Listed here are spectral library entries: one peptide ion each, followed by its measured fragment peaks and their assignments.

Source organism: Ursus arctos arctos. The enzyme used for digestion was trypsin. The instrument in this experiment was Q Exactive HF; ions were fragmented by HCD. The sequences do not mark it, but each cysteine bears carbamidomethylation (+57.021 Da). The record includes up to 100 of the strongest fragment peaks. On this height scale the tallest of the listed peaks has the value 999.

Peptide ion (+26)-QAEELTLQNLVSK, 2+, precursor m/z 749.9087
104.053 ... 91
110.060 ... 126
110.072 ... 294
120.081 ... 530
127.087 ... 382 a1
129.066 ... 88
129.103 ... 781 y1-H2O
130.087 ... 244 y1-NH3
133.086 ... 122
136.076 ... 493
143.118 ... 135
147.113 ... 366 y1
153.102 ... 83
155.081 ... 147 b1
155.118 ... 84
159.092 ... 122
169.134 ... 92
171.113 ... 148
173.129 ... 399
175.119 ... 300
181.097 ... 544
183.076 ... 66
183.149 ... 65
185.165 ... 90
187.144 ... 117 int(LT-CO)
189.087 ... 77
197.128 ... 94 int(LT-H2O)
198.124 ... 767 a2
199.107 ... 90
200.139 ... 69 int(NL-CO)
201.123 ... 209
209.092 ... 675 b2-NH3
214.119 ... 78
215.139 ... 164 int(LT)
216.098 ... 100
216.134 ... 78 y2-H2O
226.119 ... 706 b2
226.155 ... 86
227.102 ... 107
228.134 ... 121 int(NL)
233.164 ... 103
234.145 ... 529 y2
235.144 ... 125
240.135 ... 75
241.081 ... 167 int(EE-H2O)
242.149 ... 99 int(LQ)
243.108 ... 113 int(QN)
244.166 ... 231
255.113 ... 249
258.108 ... 77
259.093 ... 208 int(EE)
261.161 ... 71
283.107 ... 65
302.201 ... 125
310.139 ... 158
327.165 ... 108 a3
327.204 ... 76 int(NLV)
331.111 ... 951
333.213 ... 238 y3
338.135 ... 561 b3-NH3
355.161 ... 363 b3
356.146 ... 66
356.198 ... 170
441.164 ... 65
446.296 ... 118 y4
457.238 ... 88 int(TLQN)
467.178 ... 338 b4-NH3
484.205 ... 446 b4
521.291 ... 87
550.292 ... 77
553.299 ... 65
560.341 ... 323 y5
570.325 ... 197
597.288 ... 107 b5
652.372 ... 66
663.297 ... 173
670.392 ... 85 y6-H2O
671.376 ... 196 y6-NH3
679.338 ... 96
680.329 ... 193 b6-H2O
681.318 ... 126
687.418 ... 70
688.399 ... 465 y6
740.911 ... 66 precursor-H2O 2+
776.383 ... 72
793.411 ... 76 b7-H2O
801.486 ... 502 y7
802.501 ... 143
880.448 ... 91
885.499 ... 72 y8-NH3
902.534 ... 999 y8
941.488 ... 72
943.501 ... 68
1014.554 ... 190
1015.613 ... 486 y9
1126.646 ... 76 y10-H2O
1144.661 ... 345 y10
1167.501 ... 199
1255.692 ... 79 y11-H2O
1273.702 ... 352 y11
Posterior probability: 90%

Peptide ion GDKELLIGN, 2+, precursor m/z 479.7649
70.066 ... 149
72.082 ... 183
74.061 ... 26
84.045 ... 137 immonium E-H2O
84.081 ... 224 immonium K-NH3
86.097 ... 999 immonium L/I
87.056 ... 138 immonium N
88.040 ... 24 immonium D
98.024 ... 23
102.056 ... 281 immonium E
110.072 ... 36
112.040 ... 27
112.088 ... 35
120.081 ... 45
124.040 ... 40
127.050 ... 67
129.103 ... 169
130.066 ... 82
132.078 ... 24
133.061 ... 551 y1
136.076 ... 75
145.061 ... 39 a2
155.118 ... 24
158.093 ... 39
170.061 ... 24
171.077 ... 48
171.113 ... 38
172.073 ... 26 y2-H2O
173.056 ... 664 b2
173.129 ... 108
175.119 ... 356
179.045 ... 33
185.166 ... 23
190.083 ... 470 y2
195.076 ... 25
197.165 ... 26
199.072 ... 65
199.181 ... 74
201.124 ... 55
203.104 ... 54
209.727 ... 35
213.087 ... 28
214.119 ... 24
217.082 ... 43
223.072 ... 47
226.119 ... 38
227.176 ... 60
231.098 ... 51
243.134 ... 42
255.108 ... 74
258.146 ... 28
272.136 ... 242
283.093 ... 63
283.141 ... 66 b3-H2O
286.141 ... 31 y3-NH3
289.162 ... 968
300.124 ... 27
301.152 ... 48 b3
303.167 ... 65 y3
308.089 ... 28
314.687 ... 36
324.119 ... 82
325.103 ... 32
334.102 ... 27
352.115 ... 138
356.219 ... 37 int(ELL)
370.125 ... 85
371.200 ... 80
388.231 ... 993
396.226 ... 33
412.186 ... 66 b4-H2O
414.236 ... 53
421.136 ... 138
422.129 ... 42
430.196 ... 85 b4
439.147 ... 184
440.143 ... 49
457.158 ... 72
484.312 ... 44 int(KELL)
498.260 ... 23
501.315 ... 282
506.226 ... 50
515.286 ... 37 a5
524.237 ... 106
525.267 ... 60 b5-H2O
542.247 ... 43
543.278 ... 151 b5
552.229 ... 30
570.336 ... 27
571.326 ... 48
588.348 ... 614
600.296 ... 25
611.344 ... 43
628.366 ... 53 a6
638.351 ... 53 b6-H2O
656.363 ... 190 b6
699.382 ... 37
713.381 ... 30
717.390 ... 37
769.447 ... 28 b7
Posterior probability: 99%

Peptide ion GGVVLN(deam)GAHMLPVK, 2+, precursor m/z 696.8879
102.055 ... 25
107.496 ... 19
110.072 ... 120 immonium H
111.044 ... 20
120.081 ... 101
129.103 ... 125 y1-H2O
130.065 ... 20
130.087 ... 95 y1-NH3
133.086 ... 32
136.076 ... 66
147.113 ... 196 y1
155.070 ... 23
169.097 ... 53
169.134 ... 48 int(PV-CO)
171.149 ... 47 int(VV-CO)
175.119 ... 27
185.165 ... 107 int(VL-CO)
186.124 ... 113 a3
197.129 ... 47 int(PV)
199.145 ... 23 int(VV)
213.160 ... 51 int(VL)
214.119 ... 999 b3
219.113 ... 20
228.134 ... 28
246.181 ... 31 y2
267.110 ... 29
267.207 ... 17
268.167 ... 28
269.107 ... 25 int(HM)
282.182 ... 72
284.139 ... 23
285.193 ... 267 a4
299.209 ... 90
313.187 ... 345 b4
325.224 ... 18 y3-H2O
327.203 ... 134
340.143 ... 22 int(AHM)
343.235 ... 283 y3
346.210 ... 19
353.156 ... 24
353.256 ... 29
364.182 ... 23
381.154 ... 42 int(N(deam)GAH)
381.249 ... 56
382.194 ... 34 int(HML)
397.165 ... 30 int(GAHM)
398.280 ... 77 a5
412.198 ... 41
426.273 ... 23 b5
426.741 ... 44 y8 2+
451.208 ... 18
456.318 ... 156 y4
484.258 ... 150 y9 2+
494.246 ... 33
510.250 ... 54
512.194 ... 206
531.794 ... 24
532.285 ... 21 y10-NH3 2+
537.766 ... 38
540.798 ... 161 y10 2+
549.280 ... 41
553.295 ... 25
585.269 ... 18
587.362 ... 76 y5
590.335 ... 45 y11 2+
597.279 ... 54
607.264 ... 63
625.277 ... 539
629.343 ... 111
657.328 ... 26
710.366 ... 50
720.348 ... 46
724.433 ... 71
726.343 ... 18
738.362 ... 285
774.359 ... 20
776.413 ... 19
795.458 ... 42 y7
806.418 ... 32 b9
808.421 ... 39
809.436 ... 30
821.400 ... 64
837.428 ... 61
852.479 ... 167 y8
878.441 ... 19
904.474 ... 20
919.458 ... 24
920.464 ... 182
934.488 ... 51
937.461 ... 107 b10
949.492 ... 53
950.478 ... 41 y9-NH3
952.488 ... 19
967.505 ... 727 y9
1032.536 ... 17 b11-H2O
1050.542 ... 80 b11
1062.584 ... 49
1075.529 ... 20
1080.589 ... 519 y10
1179.658 ... 98 y11
Posterior probability: 99%